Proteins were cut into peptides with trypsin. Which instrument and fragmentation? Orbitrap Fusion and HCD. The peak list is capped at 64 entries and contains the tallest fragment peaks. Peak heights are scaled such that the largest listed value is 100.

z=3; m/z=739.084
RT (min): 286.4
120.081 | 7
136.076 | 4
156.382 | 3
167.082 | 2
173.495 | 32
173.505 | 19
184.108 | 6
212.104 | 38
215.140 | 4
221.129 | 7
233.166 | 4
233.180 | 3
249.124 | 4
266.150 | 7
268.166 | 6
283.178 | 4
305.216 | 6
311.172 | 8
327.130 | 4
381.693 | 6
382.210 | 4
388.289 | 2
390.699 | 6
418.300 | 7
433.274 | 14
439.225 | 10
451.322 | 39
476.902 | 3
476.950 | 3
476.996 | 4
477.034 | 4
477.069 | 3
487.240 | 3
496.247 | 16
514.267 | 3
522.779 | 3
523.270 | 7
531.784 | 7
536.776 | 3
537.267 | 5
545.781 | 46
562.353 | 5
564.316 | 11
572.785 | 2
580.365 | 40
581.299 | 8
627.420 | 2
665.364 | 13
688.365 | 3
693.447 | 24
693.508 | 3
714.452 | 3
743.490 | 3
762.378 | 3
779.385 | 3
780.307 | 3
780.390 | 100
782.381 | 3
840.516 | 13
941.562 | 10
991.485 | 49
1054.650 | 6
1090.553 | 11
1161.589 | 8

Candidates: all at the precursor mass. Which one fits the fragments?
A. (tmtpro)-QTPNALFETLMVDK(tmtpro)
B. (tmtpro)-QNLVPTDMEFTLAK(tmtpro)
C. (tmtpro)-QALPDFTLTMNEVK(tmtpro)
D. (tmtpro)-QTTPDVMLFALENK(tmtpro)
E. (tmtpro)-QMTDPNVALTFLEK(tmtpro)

Choice E ((tmtpro)-QMTDPNVALTFLEK(tmtpro)). Ion matches (b and y): 2 for A, 2 for B, 3 for C, 2 for D and 13 for E.

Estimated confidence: 0.99
Peak identities:
m/z 451.32: y1
m/z 580.37: y2
m/z 693.45: y3
m/z 840.52: y4
m/z 941.56: y5
m/z 1054.65: y6
m/z 433.27: b1
m/z 564.32: b2
m/z 665.36: b3
m/z 780.39: b4
m/z 991.49: b6
m/z 1090.55: b7
m/z 1161.59: b8
m/z 562.35: y2-H2O
m/z 762.38: b4-H2O
m/z 184.11: internal PN-CO
m/z 212.10: internal PN
m/z 215.14: internal LT
m/z 221.13: internal TF-CO
m/z 249.12: internal TF
m/z 311.17: internal PNV
m/z 327.13: internal DPN
m/z 382.21: internal PNVA
m/z 120.08: Imm-F
m/z 305.22: intact tag